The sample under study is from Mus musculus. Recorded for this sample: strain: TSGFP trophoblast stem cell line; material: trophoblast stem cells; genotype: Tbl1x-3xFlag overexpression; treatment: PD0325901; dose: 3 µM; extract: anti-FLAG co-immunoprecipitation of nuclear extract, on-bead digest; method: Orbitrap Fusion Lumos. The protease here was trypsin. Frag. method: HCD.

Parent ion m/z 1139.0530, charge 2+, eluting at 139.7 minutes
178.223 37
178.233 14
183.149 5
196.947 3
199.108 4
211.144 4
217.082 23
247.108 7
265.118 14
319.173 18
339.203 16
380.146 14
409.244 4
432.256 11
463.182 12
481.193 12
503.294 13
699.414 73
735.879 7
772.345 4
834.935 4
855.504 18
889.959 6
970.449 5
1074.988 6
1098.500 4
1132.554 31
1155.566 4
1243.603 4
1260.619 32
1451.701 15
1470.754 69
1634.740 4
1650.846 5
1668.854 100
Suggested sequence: SEYTQPTPIQC(+45.99)QGVPVALSGR, 0.99
Modifications: methylthio (MMTS) blocking on C11 | Chemical formula: C97H157N27O32S2 | Calculated monoisotopic mass: 2276.0929 Da | Share of listed intensity explained: 84% | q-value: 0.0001 | Order not shown by the fragments: S1-E2, P6-T7, P8-I9, C11-Q12, G13-V14, P15-V16, S19-R21
Ions assigned:
* 319.17 = y3
* 432.26 = y4
* 503.29 = y5
* 699.41 = y7
* 855.50 = y9
* 1132.55 = y11
* 1260.62 = y12
* 1470.75 = y14
* 735.88 = y14++
* 1668.85 = y16
* 834.94 = y16++
* 217.08 = b2
* 380.15 = b3
* 481.19 = b4
* 1243.60 = y12-NH3
* 1650.85 = y16-H2O
* 889.96 = y17-H2O++
* 463.18 = b4-H2O
* 183.15 = int PI-CO
* 199.11 = int PT
* 211.14 = int PI
* 247.11 = int YT-H2O
* 265.12 = int YT
* 339.20 = int PIQ
* 409.24 = int PTPI